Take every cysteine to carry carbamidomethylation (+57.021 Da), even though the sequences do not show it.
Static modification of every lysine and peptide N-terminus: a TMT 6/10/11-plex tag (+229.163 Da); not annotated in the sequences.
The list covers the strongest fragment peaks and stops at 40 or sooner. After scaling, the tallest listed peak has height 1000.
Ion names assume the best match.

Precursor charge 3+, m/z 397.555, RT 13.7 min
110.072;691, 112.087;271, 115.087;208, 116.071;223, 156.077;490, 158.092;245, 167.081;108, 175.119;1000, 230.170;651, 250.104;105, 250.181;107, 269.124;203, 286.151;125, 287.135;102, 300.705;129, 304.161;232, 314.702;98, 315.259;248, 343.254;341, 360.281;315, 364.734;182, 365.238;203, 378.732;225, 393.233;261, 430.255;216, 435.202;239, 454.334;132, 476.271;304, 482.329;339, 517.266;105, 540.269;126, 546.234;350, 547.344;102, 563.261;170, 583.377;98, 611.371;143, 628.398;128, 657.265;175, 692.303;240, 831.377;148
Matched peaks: 175.119 -> y1+ +R; 304.161 -> y2+ +E; 435.202 -> y3+ +M; 563.261 -> y4+ +Q; 692.303 -> y5+ +E; 343.254 -> b1+ +L; 250.181 -> b2++ +R; 628.398 -> b3+ +E; 314.702 -> b3++; 378.732 -> b4++ +Q; 158.092 -> y1-NH3+; 286.151 -> y2-H2O+; 287.135 -> y2-NH3+; 546.234 -> y4-NH3+; 831.377 -> y6-NH3+; 482.329 -> b2-NH3+; 611.371 -> b3-NH3+; 315.259 -> a1+; 112.087 -> imm(R-NH3); 230.170 -> cleaved tag
Leading candidate: LREQMER, 99%
Modified residues: only the fixed ones | Elemental formula: C46[13C]4H88N15[15N]O15S | Calculated mass: 1189.6440 Da | Matched intensity: 55% | Bonds covered: 6 of 6 | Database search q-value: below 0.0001 | Taxon: Homo sapiens | Observed mass: 1189.643 Da | Order taken from the database: none

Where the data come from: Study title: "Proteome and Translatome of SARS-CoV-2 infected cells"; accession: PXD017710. Sample source (organism): Homo sapiens. Conditions of this sample: run type: fraction series; material: cells; fraction: 3. Peptides were produced with trypsin as the protease. Mass spectrometer Q Exactive HF, fragmentation HCD.